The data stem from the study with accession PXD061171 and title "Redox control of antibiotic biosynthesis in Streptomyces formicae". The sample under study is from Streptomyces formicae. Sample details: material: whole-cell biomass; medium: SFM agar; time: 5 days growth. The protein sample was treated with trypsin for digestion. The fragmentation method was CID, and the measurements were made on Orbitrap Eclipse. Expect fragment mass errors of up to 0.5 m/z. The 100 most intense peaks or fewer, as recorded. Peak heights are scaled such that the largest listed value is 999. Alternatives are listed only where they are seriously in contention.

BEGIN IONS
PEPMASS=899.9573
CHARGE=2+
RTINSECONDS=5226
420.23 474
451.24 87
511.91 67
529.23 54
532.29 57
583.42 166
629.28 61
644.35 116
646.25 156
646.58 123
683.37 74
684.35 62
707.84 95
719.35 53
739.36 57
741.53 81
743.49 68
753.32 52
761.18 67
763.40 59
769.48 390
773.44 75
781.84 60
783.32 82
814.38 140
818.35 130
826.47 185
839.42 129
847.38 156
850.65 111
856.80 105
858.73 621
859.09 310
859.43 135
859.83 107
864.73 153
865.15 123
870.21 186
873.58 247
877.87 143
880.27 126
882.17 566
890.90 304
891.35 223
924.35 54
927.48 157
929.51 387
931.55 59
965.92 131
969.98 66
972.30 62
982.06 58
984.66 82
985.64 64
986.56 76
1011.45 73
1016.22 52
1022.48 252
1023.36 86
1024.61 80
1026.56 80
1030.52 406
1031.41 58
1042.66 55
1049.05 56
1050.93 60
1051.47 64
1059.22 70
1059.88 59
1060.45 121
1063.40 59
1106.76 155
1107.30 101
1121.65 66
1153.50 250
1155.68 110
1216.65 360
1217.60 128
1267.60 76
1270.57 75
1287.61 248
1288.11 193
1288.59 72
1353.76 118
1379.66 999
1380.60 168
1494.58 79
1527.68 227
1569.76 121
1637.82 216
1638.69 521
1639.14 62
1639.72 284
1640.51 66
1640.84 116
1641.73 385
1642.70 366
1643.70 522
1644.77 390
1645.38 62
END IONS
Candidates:
* [+304.2071]-DYWTGPENFLPR (very high, 99%)
Theoretical neutral mass: 1797.9011 Da; Bonds covered: 9 of 11; Protein match: Malonyl CoA-acyl carrier protein transacylase (KY5_2299c, A0A291Q757); Position in protein: 896-907; Order not fixed by the main ion series: F9-L10, P11-R12
Annotation:
1379.66  y11
420.23  b1
1030.52  y9
769.48  b3
929.51  y8
1216.65  y10
890.90  precursor-H2O++
1153.50  b7
1527.68  b10
1380.60  y11 isotope
583.42  b2
927.48  b5
646.25  y5
1217.60  y10 isotope
1024.61  b6
1267.60  b8
629.28  y5-NH3
1031.41  y9 isotope
532.29  y4